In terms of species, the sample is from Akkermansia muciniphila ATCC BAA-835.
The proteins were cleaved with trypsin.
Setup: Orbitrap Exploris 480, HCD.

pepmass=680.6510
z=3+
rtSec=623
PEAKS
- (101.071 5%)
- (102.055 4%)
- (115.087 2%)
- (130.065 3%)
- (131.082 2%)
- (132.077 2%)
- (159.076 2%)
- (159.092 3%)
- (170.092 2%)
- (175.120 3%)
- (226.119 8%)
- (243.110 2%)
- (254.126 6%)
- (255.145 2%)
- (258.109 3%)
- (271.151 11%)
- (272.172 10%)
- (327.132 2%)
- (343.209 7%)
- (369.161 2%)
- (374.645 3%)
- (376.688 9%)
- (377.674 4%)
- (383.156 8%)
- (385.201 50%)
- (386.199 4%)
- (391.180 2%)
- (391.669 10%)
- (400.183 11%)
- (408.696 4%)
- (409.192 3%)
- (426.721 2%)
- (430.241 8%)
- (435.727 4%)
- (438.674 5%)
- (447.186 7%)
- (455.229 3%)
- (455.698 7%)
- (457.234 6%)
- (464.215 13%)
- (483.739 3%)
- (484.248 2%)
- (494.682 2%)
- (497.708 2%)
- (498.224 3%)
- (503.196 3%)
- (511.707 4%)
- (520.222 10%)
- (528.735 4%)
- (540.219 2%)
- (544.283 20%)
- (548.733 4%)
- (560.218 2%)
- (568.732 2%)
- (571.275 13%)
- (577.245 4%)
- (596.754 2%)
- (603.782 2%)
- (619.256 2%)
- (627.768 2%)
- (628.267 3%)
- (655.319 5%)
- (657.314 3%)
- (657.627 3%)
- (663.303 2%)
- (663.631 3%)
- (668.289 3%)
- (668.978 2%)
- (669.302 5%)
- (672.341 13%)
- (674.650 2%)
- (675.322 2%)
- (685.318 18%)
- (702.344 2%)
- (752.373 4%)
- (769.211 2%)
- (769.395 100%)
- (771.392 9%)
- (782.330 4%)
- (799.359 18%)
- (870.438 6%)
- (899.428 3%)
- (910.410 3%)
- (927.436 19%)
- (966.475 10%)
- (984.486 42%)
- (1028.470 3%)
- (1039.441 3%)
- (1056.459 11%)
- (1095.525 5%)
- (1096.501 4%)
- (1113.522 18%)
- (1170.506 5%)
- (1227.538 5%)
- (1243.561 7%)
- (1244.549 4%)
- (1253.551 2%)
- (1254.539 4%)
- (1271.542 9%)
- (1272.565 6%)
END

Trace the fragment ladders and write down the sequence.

For the precursor at m/z 680.6510 in charge state 3+, the neutral mass is 2038.931 Da.

y series, C-terminal end first, starting from the mass of water plus a proton (19.018):
y1 175.120: +156.102 = R
y2 272.172: +97.052 = P
y3 343.209: +71.037 = A
y4 430.241: +87.032 = S
y5 544.283: +114.042 = N
y6 672.341: +128.058 = Q
y7 769.395: +97.054 = P
y8 870.438: +101.043 = T
y? 984.486: +114.048 = a gap consistent with N, or G + G
y? 1113.522: +129.036 = E
MH+ exceeds the last y ion by 926.42, corresponding to a gap, not read here

b series | from N-terminus | start H+ (1.007):
b2 271.151: +270.144 = a gap that fits N + R (order open)
b3 457.234: +186.083 = W
b4 571.275: +114.041 = N
b5 685.318: +114.043 = N
b6 799.359: +114.041 = N
b8 1056.459: +257.100 = a gap that fits A + W, or E + Q (order open)
b? 1170.506: +114.047 = a gap consistent with N, or G + G
b? 1271.542: +101.036 = T

Across the two ladders, b 799.359 to the complement of y 1113.522: 128.06 = Q

From these steps alone: (270.144 Da)WNNNQE(114.047 Da)TPQNSAPR.

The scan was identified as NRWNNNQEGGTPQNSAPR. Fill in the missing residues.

NR accounts for the 270.144 gap (calc. 270.144).
GG accounts for the 114.047 gap (calc. 114.043).
Its calculated mass is 2038.932 Da, and the precursor gives 2038.931.

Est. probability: 99%
Peak identities: {"175.120": "y(1)", "272.172": "y(2)", "343.209": "y(3)", "430.241": "y(4)", "544.283": "y(5)", "672.341": "y(6)", "769.395": "y(7)", "385.201": "y(7)(2+)", "870.438": "y(8)", "435.727": "y(8)(2+)", "984.486": "y(10)", "1113.522": "y(11)", "271.151": "b(2)", "457.234": "b(3)", "571.275": "b(4)", "685.318": "b(5)", "799.359": "b(6)", "400.183": "b(6)(2+)", "464.215": "b(7)(2+)", "1056.459": "b(8)", "528.735": "b(8)(2+)", "1170.506": "b(10)", "1271.542": "b(11)", "255.145": "y(2)-NH3", "655.319": "y(6)-NH3", "752.373": "y(7)-NH3", "376.688": "y(7)-NH3(2+)", "426.721": "y(8)-H2O(2+)", "455.229": "y(9)-H2O(2+)", "966.475": "y(10)-H2O", "483.739": "y(10)-H2O(2+)", "1095.525": "y(11)-H2O", "1096.501": "y(11)-NH3", "254.126": "b(2)-NH3", "668.289": "b(5)-NH3", "782.330": "b(6)-NH3", "391.180": "b(6)-H2O(2+)", "391.669": "b(6)-NH3(2+)", "455.698": "b(7)-NH3(2+)", "1039.441": "b(8)-NH3", "520.222": "b(8)-NH3(2+)", "548.733": "b(9)-NH3(2+)", "577.245": "b(10)-NH3(2+)", "1253.551": "b(11)-H2O", "1254.539": "b(11)-NH3", "627.768": "b(11)-NH3(2+)", "1028.470": "a(8)", "1243.561": "a(11)", "674.650": "precursor-H2O(3+)", "131.082": "int. GT-CO", "159.076": "int. GT", "226.119": "int. PQ", "243.110": "int. NQ", "258.109": "int. QE", "101.071": "imm Q", "102.055": "imm E", "159.092": "imm W", "628.267": "b(11)-NH3(2+) iso1"}